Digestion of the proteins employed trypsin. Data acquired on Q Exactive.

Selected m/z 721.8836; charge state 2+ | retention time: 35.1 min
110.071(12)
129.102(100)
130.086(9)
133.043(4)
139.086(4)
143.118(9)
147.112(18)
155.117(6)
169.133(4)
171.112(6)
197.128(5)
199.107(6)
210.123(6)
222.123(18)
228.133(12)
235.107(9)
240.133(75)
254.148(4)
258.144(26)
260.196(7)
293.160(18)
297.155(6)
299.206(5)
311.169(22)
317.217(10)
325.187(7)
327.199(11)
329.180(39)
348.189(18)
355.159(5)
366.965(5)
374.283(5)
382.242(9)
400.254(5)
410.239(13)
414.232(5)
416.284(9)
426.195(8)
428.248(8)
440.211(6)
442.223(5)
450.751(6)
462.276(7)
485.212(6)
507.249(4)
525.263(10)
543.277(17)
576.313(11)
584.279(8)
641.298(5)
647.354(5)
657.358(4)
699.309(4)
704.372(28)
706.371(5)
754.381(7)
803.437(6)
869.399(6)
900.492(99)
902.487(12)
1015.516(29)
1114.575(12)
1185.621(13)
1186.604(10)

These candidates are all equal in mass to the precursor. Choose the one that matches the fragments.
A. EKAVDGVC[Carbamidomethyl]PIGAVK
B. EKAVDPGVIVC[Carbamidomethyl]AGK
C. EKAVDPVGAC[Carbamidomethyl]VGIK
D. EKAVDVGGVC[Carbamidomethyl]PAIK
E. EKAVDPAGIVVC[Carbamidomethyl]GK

C
Matched b and y ion counts: 12 for A, 13 for B, 18 for C, 12 for D and 12 for E.

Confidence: near certain
Fragment annotation: y(1)-H2O 129.102, y(1)-NH3 130.086, immonium C(cam) 133.043, int. AV-CO 143.118, y(1) 147.112, int. PV-CO 169.133, int. AV 171.112, int. PV 197.128, int. VGA 228.133, b(2)-H2O 240.133, int. PVG 254.148, b(2) 258.144, y(2) 260.196, y(3)-H2O 299.206, b(3)-H2O 311.169, y(3) 317.217, int. PVGA 325.187, b(3) 329.180, a(4) 400.254, b(4)-H2O 410.239, int. KAVD 414.232, y(4) 416.284, b(4) 428.248, y(9)++ 450.751, int. PVGAC[Carbamidomethyl] 485.212, b(5)-H2O 525.263, b(5) 543.277, y(5) 576.313, int. PVGAC[Carbamidomethyl]V 584.279, y(6) 647.354, y(13)++ 657.358, y(7) 704.372, y(8) 803.437, y(9) 900.492, y(10) 1015.516, y(11) 1114.575, y(12) 1185.621